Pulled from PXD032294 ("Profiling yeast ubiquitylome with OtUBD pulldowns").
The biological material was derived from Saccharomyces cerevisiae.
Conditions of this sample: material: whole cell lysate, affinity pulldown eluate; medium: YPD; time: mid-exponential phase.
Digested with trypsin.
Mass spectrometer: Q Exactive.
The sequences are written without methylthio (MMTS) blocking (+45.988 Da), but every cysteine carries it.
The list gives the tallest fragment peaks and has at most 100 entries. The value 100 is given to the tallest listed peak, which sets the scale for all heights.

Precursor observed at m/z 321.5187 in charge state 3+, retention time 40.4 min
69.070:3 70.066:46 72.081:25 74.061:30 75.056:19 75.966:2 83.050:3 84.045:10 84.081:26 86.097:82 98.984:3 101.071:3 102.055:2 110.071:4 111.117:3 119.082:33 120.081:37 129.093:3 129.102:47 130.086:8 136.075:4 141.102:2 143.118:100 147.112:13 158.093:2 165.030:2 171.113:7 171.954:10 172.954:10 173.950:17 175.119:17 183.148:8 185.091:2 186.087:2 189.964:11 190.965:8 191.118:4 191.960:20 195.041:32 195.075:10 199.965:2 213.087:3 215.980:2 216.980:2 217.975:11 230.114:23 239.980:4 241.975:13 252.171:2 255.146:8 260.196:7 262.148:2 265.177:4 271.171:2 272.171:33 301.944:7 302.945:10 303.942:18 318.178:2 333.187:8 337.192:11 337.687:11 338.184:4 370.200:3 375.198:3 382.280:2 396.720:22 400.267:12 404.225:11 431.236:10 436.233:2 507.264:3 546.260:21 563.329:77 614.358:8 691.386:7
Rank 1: GITQYKPR, high
PTMs: none
Chemical formula: C43H71N13O12
Calculated monoisotopic mass: 961.5345 Da
Precursor error: -0.3 ppm
Matched intensity: 51%
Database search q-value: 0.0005
From protein: 5'-3' exoribonuclease 2 (RAT1, Q02792)
Neutral mass: 961.534 Da
Residues the ladder does not order: G1-I2, T3-Q4
Matched peaks:
175.12 y_1
272.17 y_2
400.27 y_3
563.33 y_4
396.72 y_6 2+
171.11 b_2
158.09 y_1-NH3
255.15 y_2-NH3
337.69 y_5-NH3 2+
546.26 b_5-NH3
143.12 a_2
230.11 TQ internal
70.07 immonium P
74.06 immonium T
84.05 immonium Q-NH3
84.08 immonium K-NH3
86.10 immonium L/I
101.07 immonium Q
136.08 immonium Y